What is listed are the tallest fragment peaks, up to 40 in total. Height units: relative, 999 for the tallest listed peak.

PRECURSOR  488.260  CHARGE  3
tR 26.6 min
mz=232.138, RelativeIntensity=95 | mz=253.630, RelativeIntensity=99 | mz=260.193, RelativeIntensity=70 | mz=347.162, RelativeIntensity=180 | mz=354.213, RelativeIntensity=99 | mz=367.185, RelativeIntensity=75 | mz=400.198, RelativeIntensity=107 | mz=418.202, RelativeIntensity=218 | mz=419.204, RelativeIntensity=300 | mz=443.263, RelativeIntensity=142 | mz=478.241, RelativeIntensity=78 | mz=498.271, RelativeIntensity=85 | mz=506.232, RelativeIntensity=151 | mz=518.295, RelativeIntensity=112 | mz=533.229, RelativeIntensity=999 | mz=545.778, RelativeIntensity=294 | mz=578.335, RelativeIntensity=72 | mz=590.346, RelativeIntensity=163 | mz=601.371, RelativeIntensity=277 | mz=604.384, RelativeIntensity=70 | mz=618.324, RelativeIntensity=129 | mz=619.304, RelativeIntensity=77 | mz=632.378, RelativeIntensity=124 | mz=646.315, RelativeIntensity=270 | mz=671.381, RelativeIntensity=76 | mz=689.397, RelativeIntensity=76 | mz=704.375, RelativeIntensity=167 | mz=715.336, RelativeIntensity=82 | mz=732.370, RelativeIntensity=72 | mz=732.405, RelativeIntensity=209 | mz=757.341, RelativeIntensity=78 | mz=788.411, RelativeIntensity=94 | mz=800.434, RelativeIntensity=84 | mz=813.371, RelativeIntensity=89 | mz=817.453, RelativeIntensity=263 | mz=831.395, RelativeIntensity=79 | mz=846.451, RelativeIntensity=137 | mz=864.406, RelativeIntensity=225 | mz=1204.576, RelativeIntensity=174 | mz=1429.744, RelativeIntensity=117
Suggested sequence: KKFDLGQIDADGR
How sure: high
Modifications: none
Elemental formula: C63H103N19O21
Share of listed intensity explained: 45%
Protein match: DnaJ-class molecular chaperone (CCNA_02860, A0A0H3CBN0)
Protein positions: 63-75
Protein's organism: Caulobacter vibrioides
Observed mass: 1461.758 Da
Order taken from the database: K1-L5, G12-R13
Peak assignments: 232.138 -> y(2); 347.162 -> y(3); 400.198 -> y(4)-18; 418.202 -> y(4); 533.229 -> y(5); 604.384 -> a(5); 632.378 -> b(5); 646.315 -> y(6); 671.381 -> b(6)-18; 689.397 -> b(6); 757.341 -> y(7)-17; 800.434 -> b(7)-17; 813.371 -> y(8)-18; 817.453 -> b(7); 831.395 -> y(8)

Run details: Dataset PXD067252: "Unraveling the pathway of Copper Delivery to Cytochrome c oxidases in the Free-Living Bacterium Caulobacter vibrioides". Organism of origin: Caulobacter vibrioides NA1000. Sample details: strain: NA1000; material: whole cells. The proteins were cleaved with trypsin. The experiment used timsTOF Pro as its mass spectrometer.